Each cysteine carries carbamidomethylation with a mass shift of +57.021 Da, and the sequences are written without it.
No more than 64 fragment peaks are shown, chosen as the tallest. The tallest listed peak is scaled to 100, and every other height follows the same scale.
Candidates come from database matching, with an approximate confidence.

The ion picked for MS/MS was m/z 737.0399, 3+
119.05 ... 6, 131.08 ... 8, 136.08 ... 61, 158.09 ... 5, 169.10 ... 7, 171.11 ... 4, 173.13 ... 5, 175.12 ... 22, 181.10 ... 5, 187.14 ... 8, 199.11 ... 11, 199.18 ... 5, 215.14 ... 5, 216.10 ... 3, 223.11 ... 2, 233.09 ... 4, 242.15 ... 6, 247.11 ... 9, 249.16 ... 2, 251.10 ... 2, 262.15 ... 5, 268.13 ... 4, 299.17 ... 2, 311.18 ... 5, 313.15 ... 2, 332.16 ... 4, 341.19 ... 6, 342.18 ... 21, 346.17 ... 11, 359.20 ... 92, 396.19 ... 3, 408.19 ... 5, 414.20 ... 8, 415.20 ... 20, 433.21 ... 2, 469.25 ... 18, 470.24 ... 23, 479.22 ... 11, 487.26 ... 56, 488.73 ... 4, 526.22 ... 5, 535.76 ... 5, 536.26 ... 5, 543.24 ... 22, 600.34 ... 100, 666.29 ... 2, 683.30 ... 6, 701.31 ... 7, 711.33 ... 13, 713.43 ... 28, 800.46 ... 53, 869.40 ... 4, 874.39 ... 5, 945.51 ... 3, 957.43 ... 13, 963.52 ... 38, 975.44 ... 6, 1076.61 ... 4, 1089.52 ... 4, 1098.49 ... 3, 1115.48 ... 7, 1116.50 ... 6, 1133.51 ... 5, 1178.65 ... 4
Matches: {"SAPTSQEPAYTLYSLIQPSR": "firm"}
Monoisotopic mass: 2208.1063 Da | Precursor error: -3.8 ppm | Matched intensity: 79% | Bond coverage: 11 of 19 | Protein: Natural killer cell receptor 2B4 (CD244, Q9BZW8) | Protein positions: 305-324 | Protein's organism: Homo sapiens | Neutral mass: 2208.098 Da
Peak identities: 175.12 = y1 | 262.15 = y2 | 359.20 = y3 | 487.26 = y4 | 600.34 = y5 | 713.43 = y6 | 800.46 = y7 | 963.52 = y8 | 1076.61 = y9 | 701.31 = b7 | 869.40 = b9 | 1133.51 = b11 | 158.09 = y1-NH3 | 341.19 = y3-H2O | 342.18 = y3-NH3 | 469.25 = y4-H2O | 470.24 = y4-NH3 | 945.51 = y8-H2O | 683.30 = b7-H2O | 131.08 = a2 | 169.10 = AP internal | 171.11 = PT-CO internal | 181.10 = PT-H2O internal | 187.14 = TL-CO internal | 199.11 = PT internal | 215.14 = TL internal | 216.10 = SQ internal | 223.11 = YS-CO internal | 233.09 = YS-H2O internal | 242.15 = IQ internal | 251.10 = YS internal | 313.15 = QPS internal | 332.16 = PAY internal | 414.20 = PTSQ internal | 433.21 = PAYT internal | 543.24 = PTSQE internal | 136.08 = Y immonium

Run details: Organism(s): Homo sapiens. The peptide ions were fragmented by HCD.